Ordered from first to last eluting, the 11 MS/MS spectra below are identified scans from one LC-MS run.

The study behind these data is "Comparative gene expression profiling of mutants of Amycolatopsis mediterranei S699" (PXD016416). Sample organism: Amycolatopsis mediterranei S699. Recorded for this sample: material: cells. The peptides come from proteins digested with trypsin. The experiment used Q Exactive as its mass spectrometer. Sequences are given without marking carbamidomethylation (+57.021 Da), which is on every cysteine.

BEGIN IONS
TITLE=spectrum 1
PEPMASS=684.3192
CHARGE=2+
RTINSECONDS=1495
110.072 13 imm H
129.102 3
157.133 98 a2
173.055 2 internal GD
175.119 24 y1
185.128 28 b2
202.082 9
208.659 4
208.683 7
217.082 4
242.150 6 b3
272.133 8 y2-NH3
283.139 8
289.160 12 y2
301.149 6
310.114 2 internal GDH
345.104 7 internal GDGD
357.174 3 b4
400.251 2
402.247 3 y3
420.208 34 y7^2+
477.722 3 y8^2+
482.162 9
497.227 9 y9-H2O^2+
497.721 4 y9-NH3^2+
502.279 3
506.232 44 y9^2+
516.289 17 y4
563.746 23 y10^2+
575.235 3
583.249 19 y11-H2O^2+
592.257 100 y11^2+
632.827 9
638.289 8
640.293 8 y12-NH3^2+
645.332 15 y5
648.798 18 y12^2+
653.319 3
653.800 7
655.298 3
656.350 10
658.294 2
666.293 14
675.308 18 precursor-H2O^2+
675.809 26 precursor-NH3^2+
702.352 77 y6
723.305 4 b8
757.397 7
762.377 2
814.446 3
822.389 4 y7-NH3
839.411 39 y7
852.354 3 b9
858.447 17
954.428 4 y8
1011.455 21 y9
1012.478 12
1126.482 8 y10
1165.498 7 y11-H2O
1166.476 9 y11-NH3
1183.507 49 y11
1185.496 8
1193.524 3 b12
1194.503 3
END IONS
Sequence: AIGDGDHGENLNR
Certainty: 99%
Formula: C54H86N20O22

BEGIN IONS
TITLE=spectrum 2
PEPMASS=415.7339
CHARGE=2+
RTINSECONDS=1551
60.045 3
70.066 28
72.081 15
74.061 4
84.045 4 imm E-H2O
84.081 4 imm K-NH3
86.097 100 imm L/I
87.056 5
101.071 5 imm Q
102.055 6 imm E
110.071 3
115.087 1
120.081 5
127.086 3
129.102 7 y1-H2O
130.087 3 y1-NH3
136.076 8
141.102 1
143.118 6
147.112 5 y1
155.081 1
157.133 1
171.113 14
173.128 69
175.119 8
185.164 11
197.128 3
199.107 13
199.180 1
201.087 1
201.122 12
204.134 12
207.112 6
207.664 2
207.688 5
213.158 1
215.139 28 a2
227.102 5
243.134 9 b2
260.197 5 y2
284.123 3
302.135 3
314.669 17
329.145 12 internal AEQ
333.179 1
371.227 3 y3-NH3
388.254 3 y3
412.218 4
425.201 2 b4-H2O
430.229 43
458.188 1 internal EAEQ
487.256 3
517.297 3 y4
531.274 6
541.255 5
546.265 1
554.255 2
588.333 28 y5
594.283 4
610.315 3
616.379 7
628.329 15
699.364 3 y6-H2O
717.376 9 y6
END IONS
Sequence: LEAEQIK
Certainty: 99%
Formula: C36H63N9O13
Another precursor seems to contribute: SLPTPEGK (2+), giving b2 201.122, y2 204.134, y3 333.179, y4 430.229, y5 531.274, y6 628.329

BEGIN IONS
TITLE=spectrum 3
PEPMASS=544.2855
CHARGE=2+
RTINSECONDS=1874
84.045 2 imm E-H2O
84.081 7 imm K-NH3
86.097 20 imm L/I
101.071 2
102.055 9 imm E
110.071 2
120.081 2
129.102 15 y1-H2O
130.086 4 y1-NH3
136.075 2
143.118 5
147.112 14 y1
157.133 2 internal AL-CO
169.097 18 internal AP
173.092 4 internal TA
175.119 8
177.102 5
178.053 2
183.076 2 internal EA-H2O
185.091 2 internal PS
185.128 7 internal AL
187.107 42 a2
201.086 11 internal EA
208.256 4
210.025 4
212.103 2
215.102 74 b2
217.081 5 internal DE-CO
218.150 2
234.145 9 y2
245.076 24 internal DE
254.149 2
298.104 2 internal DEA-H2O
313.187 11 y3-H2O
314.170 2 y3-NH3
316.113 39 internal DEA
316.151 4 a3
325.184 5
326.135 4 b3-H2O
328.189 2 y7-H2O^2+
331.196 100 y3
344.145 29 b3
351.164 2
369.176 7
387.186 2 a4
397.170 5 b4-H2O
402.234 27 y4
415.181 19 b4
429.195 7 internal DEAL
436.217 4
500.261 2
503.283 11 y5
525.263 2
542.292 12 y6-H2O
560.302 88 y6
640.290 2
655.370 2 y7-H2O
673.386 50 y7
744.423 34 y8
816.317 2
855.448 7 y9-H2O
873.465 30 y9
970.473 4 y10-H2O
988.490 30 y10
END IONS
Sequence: VDEALGTAPSK
Certainty: 99%
Formula: C46H78N12O18

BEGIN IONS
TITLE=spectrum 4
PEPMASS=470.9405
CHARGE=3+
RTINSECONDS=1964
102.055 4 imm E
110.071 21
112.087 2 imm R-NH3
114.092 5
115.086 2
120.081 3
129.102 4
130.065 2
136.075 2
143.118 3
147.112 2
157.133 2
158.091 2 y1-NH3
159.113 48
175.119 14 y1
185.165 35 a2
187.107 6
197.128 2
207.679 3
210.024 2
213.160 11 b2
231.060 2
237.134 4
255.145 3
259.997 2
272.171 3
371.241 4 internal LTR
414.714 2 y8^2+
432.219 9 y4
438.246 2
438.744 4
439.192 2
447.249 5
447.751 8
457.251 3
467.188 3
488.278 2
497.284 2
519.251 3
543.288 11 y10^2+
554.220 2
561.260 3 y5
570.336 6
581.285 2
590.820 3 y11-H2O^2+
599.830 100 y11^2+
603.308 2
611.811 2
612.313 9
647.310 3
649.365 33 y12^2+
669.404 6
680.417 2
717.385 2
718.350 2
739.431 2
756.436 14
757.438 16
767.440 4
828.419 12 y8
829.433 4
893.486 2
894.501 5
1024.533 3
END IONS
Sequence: IVLTRPAVEAGER
Certainty: 99%
Formula: C61H107N19O19

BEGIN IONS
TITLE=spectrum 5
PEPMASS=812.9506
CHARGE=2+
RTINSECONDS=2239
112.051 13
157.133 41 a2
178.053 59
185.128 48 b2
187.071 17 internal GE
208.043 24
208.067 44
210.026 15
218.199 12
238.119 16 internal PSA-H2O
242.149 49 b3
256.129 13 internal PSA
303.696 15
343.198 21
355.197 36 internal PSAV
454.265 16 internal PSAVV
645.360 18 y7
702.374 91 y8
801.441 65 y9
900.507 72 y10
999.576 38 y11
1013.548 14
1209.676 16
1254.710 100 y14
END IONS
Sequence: ALGEPSAVVVGPTGTAAK
Certainty: 90%
Formula: C71H121N19O24

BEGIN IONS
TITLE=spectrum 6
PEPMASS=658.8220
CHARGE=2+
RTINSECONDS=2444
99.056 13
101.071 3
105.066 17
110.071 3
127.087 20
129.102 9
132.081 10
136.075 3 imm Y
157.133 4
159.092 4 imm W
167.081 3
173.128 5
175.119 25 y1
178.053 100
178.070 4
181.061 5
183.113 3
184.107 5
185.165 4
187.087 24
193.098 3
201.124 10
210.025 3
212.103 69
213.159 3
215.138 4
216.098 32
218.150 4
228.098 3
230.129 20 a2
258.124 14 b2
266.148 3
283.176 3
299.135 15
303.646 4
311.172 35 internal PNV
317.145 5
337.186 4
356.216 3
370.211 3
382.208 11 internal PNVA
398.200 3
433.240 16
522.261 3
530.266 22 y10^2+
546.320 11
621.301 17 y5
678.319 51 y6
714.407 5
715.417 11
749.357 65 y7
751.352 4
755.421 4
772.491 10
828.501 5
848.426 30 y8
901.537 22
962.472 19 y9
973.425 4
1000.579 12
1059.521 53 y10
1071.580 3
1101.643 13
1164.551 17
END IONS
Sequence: AWPNVAGPYADR
Certainty: 99%
Formula: C60H85N17O17
Another precursor seems to contribute: SQTVEIIISQAK (2+), giving b2 216.098, y2 218.150, b3 317.145, y4 433.240, y5 546.320, y7 772.491, y8 901.537

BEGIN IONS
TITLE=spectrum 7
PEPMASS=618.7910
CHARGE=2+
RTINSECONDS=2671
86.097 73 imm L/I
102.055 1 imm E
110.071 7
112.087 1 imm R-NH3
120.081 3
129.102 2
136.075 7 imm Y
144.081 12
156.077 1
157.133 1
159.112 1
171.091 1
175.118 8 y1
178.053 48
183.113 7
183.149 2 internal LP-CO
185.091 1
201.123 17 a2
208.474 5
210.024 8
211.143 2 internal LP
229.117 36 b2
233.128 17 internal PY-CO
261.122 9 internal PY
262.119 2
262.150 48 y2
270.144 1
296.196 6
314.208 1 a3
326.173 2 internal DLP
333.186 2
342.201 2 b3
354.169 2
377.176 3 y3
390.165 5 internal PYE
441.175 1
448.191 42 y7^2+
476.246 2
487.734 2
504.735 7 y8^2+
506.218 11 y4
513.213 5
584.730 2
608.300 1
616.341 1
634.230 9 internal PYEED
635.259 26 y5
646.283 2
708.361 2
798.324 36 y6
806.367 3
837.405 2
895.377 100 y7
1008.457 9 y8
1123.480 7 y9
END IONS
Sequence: LDLPYEEDSR
Certainty: 99%
Formula: C53H81N13O21

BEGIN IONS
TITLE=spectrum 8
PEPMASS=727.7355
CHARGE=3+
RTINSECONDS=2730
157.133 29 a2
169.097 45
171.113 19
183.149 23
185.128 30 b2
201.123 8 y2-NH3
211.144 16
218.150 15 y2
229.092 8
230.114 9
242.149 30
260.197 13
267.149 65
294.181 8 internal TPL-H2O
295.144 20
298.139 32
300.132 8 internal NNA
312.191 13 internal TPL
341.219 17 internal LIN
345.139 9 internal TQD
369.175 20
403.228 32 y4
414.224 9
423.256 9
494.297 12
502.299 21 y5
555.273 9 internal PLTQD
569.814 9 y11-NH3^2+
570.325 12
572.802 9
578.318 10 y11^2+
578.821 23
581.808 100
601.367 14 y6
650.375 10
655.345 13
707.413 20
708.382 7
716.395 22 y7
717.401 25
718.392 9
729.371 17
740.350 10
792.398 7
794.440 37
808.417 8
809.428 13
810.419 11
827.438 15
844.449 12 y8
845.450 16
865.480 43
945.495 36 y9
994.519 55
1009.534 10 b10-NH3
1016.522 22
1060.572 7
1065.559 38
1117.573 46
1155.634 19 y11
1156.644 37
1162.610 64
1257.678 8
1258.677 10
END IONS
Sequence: ALINNAQTVTPLTQDVVGQAK
Certainty: 90%
Formula: C94H161N27O32

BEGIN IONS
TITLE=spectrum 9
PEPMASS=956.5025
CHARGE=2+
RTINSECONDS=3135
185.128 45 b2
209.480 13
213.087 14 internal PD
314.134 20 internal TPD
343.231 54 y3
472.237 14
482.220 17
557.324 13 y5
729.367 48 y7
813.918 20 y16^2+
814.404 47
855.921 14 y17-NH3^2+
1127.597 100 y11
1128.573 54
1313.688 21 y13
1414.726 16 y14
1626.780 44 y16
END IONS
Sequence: LATPDTSVGDLIGDVDPVK
Certainty: 90%
Formula: C83H138N20O31

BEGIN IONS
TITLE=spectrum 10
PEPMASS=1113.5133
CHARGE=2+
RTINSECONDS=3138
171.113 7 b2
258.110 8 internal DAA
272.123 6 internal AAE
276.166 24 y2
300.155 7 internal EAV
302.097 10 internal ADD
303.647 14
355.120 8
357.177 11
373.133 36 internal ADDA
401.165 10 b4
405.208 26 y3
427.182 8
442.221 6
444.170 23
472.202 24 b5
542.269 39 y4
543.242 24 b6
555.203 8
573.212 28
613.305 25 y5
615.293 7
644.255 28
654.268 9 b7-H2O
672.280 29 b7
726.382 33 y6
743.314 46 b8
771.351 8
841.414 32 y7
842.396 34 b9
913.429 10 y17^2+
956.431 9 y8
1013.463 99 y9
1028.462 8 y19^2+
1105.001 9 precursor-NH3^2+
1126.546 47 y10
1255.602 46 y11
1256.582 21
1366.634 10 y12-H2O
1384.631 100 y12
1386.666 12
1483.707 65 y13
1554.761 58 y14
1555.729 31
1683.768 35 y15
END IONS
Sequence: VADDAAEAVEELGDDLAHETR
Certainty: 99%
Formula: C91H144N26O39

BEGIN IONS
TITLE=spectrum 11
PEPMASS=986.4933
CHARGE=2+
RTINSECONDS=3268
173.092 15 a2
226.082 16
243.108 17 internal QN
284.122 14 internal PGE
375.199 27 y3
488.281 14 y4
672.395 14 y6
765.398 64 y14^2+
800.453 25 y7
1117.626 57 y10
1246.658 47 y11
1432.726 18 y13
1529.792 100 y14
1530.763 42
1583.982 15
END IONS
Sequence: AEQNPGEEGFLQALLAER
Certainty: 90%
Formula: C85H134N24O30